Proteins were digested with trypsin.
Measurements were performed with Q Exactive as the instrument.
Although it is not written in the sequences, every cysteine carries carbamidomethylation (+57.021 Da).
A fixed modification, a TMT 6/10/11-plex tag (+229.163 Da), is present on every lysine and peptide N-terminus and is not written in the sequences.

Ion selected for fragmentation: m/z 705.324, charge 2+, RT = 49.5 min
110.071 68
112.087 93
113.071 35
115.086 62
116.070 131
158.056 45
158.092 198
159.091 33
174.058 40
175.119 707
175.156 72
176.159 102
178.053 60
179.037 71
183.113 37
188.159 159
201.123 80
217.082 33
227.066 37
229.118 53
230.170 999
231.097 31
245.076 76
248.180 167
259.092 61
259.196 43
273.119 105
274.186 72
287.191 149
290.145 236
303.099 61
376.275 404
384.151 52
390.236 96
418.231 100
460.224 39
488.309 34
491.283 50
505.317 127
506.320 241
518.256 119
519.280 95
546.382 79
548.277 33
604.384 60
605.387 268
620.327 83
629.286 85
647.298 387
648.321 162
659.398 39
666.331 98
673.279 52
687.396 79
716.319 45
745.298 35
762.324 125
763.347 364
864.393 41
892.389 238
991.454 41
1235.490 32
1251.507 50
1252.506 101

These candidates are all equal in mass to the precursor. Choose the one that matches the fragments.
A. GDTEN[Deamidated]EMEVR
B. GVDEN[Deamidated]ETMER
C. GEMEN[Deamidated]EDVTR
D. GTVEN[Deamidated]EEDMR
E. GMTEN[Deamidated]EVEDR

GMTEN[Deamidated]EVEDR, choice E. b and y ions with a match: 3 for A, 2 for B, 2 for C, 2 for D and 12 for E.

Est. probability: 0.99
Explained peaks: 112.087 Imm-R-NH3; 158.092 y1-NH3+; 175.119 y1+; 201.123 internal-EV-CO; 217.082 internal-EN[Deamidated]-CO; 227.066 internal-EN[Deamidated]-H2O; 229.118 internal-EV; 230.170 tag ion; 231.097 internal-TE; 245.076 internal-EN[Deamidated]; 259.196 a1+; 273.119 y2-NH3+; 287.191 b1+; 290.145 y2+; 390.236 a2+; 418.231 b2+; 491.283 a3+; 518.256 y4+; 519.280 b3+; 620.327 a4+; 629.286 y5-H2O+; 647.298 y5+; 648.321 b4+; 745.298 y6-NH3+; 762.324 y6+; 763.347 b5+; 864.393 a6+; 892.389 b6+; 991.454 b7+